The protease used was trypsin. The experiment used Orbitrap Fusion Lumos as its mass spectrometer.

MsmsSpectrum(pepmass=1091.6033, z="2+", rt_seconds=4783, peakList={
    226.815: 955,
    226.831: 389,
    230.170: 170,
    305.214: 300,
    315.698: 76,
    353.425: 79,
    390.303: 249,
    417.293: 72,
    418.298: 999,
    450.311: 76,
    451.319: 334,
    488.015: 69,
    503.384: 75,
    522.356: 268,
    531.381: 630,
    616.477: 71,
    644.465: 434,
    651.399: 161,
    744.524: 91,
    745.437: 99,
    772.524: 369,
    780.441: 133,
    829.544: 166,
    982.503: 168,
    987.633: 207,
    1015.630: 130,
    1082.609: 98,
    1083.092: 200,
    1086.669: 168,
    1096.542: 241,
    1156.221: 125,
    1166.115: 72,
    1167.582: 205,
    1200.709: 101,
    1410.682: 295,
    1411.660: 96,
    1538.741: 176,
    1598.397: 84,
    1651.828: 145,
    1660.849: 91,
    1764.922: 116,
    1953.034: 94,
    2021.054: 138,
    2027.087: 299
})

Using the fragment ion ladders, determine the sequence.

The precursor appears at m/z 1091.6033 with charge 2+; its neutral mass is 2181.192 Da.

Reading from the C-terminal end, the y series starts at water plus a proton (19.018):
y1 451.319: +432.301 = K(+304.21)
y2 522.356: +71.037 = A
y3 651.399: +129.043 = E
y4 780.441: +129.042 = E
y6 982.503: +202.062 = a gap, perhaps A + M, or C + V, or D + S
y7 1096.542: +114.039 = N
y8 1167.582: +71.040 = A
y10 1410.682: +243.100 = a gap, perhaps D + Q, or E + N, or G + W
y11 1538.741: +128.059 = Q
y12 1651.828: +113.087 = L/I
y13 1764.922: +113.094 = L/I
Going from the last y ion to the whole peptide (MH+): 417.28 = L/I with the terminal +304.21

b ladder, starting at 1.007 for a proton, read from the N-terminus:
b1 418.298: +417.291 = L/I with the terminal +304.21
b2 531.381: +113.083 = L/I
b3 644.465: +113.084 = L/I
b4 772.524: +128.059 = Q
b5 829.544: +57.020 = G
b6 1015.630: +186.086 = W
b7 1086.669: +71.039 = A
b8 1200.709: +114.040 = N
b ion 1660.849: +460.140 = a stretch that the mass alone does not identify
Last b -> MH+ - H2O (whole peptide): 503.34 = a gap, perhaps A + K(+304.21)

Putting the steps together: [TMTpro]-LLLQGWAN[202.062 Da]EEAK[TMTpro]. This is not a full sequence. L = Leu or Ile.

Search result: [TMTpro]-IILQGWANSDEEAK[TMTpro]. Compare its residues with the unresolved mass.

SD accounts for the 202.062 gap (calc. 202.059).
The peptide's calculated mass is 2181.193 Da.

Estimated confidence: 99%
Peak annotations: 451.319 y1, 522.356 y2, 651.399 y3, 780.441 y4, 982.503 y6, 1096.542 y7, 1167.582 y8, 1410.682 y10, 1538.741 y11, 1651.828 y12, 1764.922 y13, 418.298 b1, 531.381 b2, 644.465 b3, 772.524 b4, 829.544 b5, 1015.630 b6, 1086.669 b7, 1200.709 b8, 1660.849 b12, 390.303 a1, 503.384 a2, 616.477 a3, 744.524 a4, 987.633 a6, 1082.609 precursor-H2O^2, 1083.092 precursor-NH3^2, 305.214 cleaved tag